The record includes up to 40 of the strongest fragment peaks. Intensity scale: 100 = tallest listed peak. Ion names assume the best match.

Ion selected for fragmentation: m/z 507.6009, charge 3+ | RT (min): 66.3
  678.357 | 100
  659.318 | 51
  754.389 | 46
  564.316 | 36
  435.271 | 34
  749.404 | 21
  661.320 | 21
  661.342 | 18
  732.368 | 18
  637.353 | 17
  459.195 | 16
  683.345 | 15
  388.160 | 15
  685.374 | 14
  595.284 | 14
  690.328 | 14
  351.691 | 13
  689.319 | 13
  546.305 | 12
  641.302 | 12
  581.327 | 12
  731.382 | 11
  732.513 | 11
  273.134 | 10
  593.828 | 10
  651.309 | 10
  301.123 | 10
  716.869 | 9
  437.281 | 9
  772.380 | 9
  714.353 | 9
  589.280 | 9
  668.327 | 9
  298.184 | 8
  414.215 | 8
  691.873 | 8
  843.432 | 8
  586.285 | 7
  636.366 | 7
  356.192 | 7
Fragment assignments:
| m/z | ion |
|---|---|
| 678.357 | y5 |
| 659.318 | b6 |
| 754.389 | b7-H2O |
| 564.316 | y4 |
| 435.271 | y3 |
| 749.404 | y6 |
| 661.320 | y5-NH3 |
| 732.368 | y6-NH3 |
| 459.195 | b4 |
| 388.160 | internal-SYH |
| 546.305 | y4-H2O |
| 641.302 | b6-H2O |
| 731.382 | y6-H2O |
| 716.869 | y12-NH3^2+ |
| 414.215 | internal-YHI |
| 843.432 | b8 |
Assignment: ASYHISLANEFLR
Assignment confidence: 0.99
Modified residues: none | Chemical formula: C69H105N19O20 | Calculated monoisotopic mass: 1519.7783 Da | Precursor error: +1.7 ppm | Intensity explained: 62% | Cleavages seen: 6 of 12 | Neutral mass: 1519.781 Da

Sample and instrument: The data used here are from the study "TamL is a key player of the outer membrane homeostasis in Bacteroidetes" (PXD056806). Sample: Flavobacterium johnsoniae. Sample conditions: medium: CYE medium. The digesting enzyme was trypsin. Instrument: timsTOF Pro.